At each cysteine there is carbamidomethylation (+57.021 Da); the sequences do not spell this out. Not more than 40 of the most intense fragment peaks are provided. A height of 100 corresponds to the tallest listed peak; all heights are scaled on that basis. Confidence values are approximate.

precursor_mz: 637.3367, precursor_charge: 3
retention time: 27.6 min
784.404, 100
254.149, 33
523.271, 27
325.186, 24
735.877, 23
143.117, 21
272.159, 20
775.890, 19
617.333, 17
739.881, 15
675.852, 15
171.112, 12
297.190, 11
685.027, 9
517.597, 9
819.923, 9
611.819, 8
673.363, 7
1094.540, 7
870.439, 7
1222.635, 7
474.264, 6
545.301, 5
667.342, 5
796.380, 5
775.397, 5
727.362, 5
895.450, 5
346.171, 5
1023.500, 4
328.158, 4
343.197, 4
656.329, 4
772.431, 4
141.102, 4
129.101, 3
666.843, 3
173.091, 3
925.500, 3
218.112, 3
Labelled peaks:
mz,ion
218.112,y2
346.171,y3
474.264,y4
545.301,y5
673.363,y6
772.431,y7
735.877,y14²⁺
784.404,y15²⁺
819.923,y16²⁺
870.439,y17²⁺
171.112,b2
272.159,b3
343.197,b4
328.158,y3-H2O
656.329,y6-NH3
727.362,y14-NH3²⁺
775.397,y15-H2O²⁺
775.890,y15-NH3²⁺
254.149,b3-H2O
325.186,b4-H2O
143.117,a2
173.091,internal-TA
Call: GLTAPPGSKEAEVQAKQQA
Chance of being right: 0.99
Mods: none
Elemental formula: C81H136N24O29
Precursor mass error: -1.2 ppm
Explained intensity: 67%
Cleavages seen: 10 of 18
Precursor neutral mass: 1908.988 Da

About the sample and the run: The sample under study is from Homo sapiens. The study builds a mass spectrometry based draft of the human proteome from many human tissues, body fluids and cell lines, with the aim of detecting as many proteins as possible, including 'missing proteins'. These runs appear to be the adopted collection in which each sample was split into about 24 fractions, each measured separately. How were the ions fragmented? By HCD.